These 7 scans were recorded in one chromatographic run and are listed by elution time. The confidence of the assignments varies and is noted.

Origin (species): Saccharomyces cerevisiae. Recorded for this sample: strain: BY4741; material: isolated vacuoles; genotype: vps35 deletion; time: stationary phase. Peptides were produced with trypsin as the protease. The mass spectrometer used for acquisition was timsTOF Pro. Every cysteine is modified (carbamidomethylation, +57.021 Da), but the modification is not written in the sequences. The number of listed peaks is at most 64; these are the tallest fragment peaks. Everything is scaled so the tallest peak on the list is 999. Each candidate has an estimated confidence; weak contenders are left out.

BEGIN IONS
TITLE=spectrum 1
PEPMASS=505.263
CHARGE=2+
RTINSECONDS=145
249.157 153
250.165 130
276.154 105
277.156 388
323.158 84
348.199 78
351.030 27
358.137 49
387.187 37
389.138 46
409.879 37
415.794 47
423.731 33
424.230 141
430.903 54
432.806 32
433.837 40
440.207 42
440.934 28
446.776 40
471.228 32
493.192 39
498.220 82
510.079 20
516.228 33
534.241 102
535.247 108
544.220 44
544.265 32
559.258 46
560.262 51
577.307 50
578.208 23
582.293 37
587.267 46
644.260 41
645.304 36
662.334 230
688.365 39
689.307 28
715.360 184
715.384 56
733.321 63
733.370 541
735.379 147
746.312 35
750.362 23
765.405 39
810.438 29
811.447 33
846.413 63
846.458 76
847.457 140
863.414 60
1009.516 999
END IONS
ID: YLAKEEEK [0.99]
PTMs: none
Elemental formula: C45H72N10O16
Bond coverage: 6 of 7
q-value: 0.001
Residues the ladder does not order: none
Explained peaks: a2 at 249.157, y2 at 276.154, b2 at 277.156, y5-NH3^2+ at 323.158, y3-H2O at 387.187, y7^2+ at 423.731, y4-H2O at 516.228, y4 at 534.241, y5-NH3 at 645.304, y5 at 662.334, y6-H2O at 715.360, y6 at 733.370, y7 at 846.458, b7 at 863.414, precursor at 1009.516

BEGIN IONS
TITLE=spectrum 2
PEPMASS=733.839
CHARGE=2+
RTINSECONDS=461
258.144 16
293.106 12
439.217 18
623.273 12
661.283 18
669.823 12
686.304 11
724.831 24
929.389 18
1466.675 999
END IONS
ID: EVGREDENVYEK [0.90]
PTMs: none
Elemental formula: C61H95N17O25
Bond coverage: 3 of 11
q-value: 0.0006
Protein's organism: Saccharomyces cerevisiae
Residues the ladder does not order: E1-D6, E7-N8, Y10-K12
Explained peaks: a3 at 258.144, y3 at 439.217, b6 at 686.304, precursor-H2O^2+ at 724.831, b8 at 929.389, precursor at 1466.675

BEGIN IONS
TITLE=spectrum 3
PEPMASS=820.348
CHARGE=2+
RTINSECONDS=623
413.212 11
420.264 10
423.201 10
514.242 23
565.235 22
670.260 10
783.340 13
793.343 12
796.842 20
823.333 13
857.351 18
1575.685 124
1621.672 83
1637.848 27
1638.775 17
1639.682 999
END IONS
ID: HSMQGEIYEDAM[Oxidation]GR [0.60]
Explained peaks: y5 at 565.235, b6 at 670.260, b7 at 783.340, y7-CH4SO at 793.343, y7 at 857.351, precursor at 1639.682

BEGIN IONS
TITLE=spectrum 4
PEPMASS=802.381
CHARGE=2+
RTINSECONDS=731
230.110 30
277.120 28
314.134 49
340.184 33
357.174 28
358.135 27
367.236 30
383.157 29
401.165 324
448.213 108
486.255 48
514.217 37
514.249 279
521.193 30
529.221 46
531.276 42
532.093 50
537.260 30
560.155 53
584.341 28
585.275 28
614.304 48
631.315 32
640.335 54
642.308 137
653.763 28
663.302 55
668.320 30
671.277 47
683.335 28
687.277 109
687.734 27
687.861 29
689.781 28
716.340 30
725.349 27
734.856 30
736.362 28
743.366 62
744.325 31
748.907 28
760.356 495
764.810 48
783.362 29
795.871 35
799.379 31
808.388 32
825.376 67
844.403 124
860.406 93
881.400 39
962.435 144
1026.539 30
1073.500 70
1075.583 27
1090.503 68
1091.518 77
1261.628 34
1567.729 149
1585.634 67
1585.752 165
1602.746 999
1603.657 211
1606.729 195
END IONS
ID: DDLGLQTTPSQASDR [0.99]
PTMs: none
Elemental formula: C64H106N20O28
Bond coverage: 6 of 14
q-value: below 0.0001
Protein's organism: Saccharomyces cerevisiae
Residues the ladder does not order: D1-G4, S10-Q11, A12-R15
Explained peaks: b4-H2O at 383.157, b4 at 401.165, y4 at 448.213, a5 at 486.255, b5 at 514.249, b6 at 642.308, y6 at 663.302, b7-H2O at 725.349, y7 at 760.356, b8 at 844.403, y10 at 1090.503

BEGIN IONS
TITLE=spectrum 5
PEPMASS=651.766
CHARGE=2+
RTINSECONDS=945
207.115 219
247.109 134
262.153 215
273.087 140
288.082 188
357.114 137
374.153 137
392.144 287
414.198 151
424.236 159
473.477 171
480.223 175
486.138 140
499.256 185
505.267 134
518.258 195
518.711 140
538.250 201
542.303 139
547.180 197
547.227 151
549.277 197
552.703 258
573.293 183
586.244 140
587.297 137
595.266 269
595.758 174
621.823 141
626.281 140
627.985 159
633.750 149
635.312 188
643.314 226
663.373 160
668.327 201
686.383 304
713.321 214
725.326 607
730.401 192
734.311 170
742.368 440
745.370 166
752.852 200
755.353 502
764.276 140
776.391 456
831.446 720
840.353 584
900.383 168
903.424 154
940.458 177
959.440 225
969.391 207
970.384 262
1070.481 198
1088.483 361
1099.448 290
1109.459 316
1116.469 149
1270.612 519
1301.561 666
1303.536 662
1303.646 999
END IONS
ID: ADFEDWDNYK [0.90]
PTMs: none
Elemental formula: C59H75N13O21
Bond coverage: 5 of 9
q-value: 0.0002
Protein's organism: Saccharomyces cerevisiae
Residues the ladder does not order: A1-D2, D7-K10
Explained peaks: y5 at 725.326, b6 at 764.276, y6 at 840.353, y7 at 969.391, y8-NH3 at 1099.448, y8 at 1116.469

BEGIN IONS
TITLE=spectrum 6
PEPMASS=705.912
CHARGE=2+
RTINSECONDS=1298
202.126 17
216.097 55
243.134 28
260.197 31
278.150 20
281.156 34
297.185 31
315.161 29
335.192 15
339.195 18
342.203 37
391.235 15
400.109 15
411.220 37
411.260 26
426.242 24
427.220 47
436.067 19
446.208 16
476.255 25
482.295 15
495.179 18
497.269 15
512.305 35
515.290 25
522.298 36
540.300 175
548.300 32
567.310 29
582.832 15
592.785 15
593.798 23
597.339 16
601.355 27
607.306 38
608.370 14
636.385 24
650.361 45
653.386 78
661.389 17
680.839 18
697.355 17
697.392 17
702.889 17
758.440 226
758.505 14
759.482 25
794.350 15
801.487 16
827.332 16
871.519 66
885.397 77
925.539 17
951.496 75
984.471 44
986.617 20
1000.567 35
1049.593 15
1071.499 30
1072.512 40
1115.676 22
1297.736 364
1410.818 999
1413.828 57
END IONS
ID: IPSLELPLNVSTK [0.99]
PTMs: none
Elemental formula: C64H111N15O20
Bond coverage: 7 of 12
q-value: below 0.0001
Protein's organism: Saccharomyces cerevisiae
Residues the ladder does not order: P2-L4, N9-V10, S11-K13
Explained peaks: y3 at 335.192, b4 at 411.260, int PSLE at 427.220, a5 at 512.305, b5 at 540.300, y5 at 548.300, b6 at 653.386, y6 at 661.389, precursor-NH3^2+ at 697.392, y7 at 758.440, y8 at 871.519, y9 at 1000.567, y12 at 1297.736, precursor at 1410.818
Apparently also in the isolation window: DILSVDYTDIMK [z=2] - y2 at 278.150, b3 at 342.203, y3 at 391.235, y7 at 885.397, y8 at 984.471, y9 at 1071.499

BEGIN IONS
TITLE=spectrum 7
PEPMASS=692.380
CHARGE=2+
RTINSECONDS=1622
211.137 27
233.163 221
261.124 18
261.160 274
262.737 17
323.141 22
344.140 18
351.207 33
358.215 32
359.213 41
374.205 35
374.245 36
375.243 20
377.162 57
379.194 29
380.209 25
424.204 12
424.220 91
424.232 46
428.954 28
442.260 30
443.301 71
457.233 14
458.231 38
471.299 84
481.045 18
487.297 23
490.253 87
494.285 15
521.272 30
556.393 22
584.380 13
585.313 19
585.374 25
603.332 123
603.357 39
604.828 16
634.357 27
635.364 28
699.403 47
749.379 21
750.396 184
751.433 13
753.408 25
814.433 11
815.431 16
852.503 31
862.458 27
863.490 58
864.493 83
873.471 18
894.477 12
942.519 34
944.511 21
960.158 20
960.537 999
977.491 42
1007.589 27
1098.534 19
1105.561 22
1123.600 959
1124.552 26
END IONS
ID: FLYPIFLLDDK [0.99]
PTMs: none
Elemental formula: C70H102N12O17
Bond coverage: 7 of 10
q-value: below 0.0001
Protein's organism: Saccharomyces cerevisiae
Residues the ladder does not order: F1-L2, D9-K11
Explained peaks: a2 at 233.163, int YP at 261.124, b2 at 261.160, int LYP at 374.205, int IFL at 374.245, y3 at 377.162, b3 at 424.220, y4 at 490.253, b4 at 521.272, int PIFLL at 584.380, y5-H2O at 585.313, y5 at 603.332, b5 at 634.357, int PIFLLD at 699.403, y6 at 750.396, y7 at 863.490, y8-H2O at 942.519, y8 at 960.537, b8 at 1007.589, y9 at 1123.600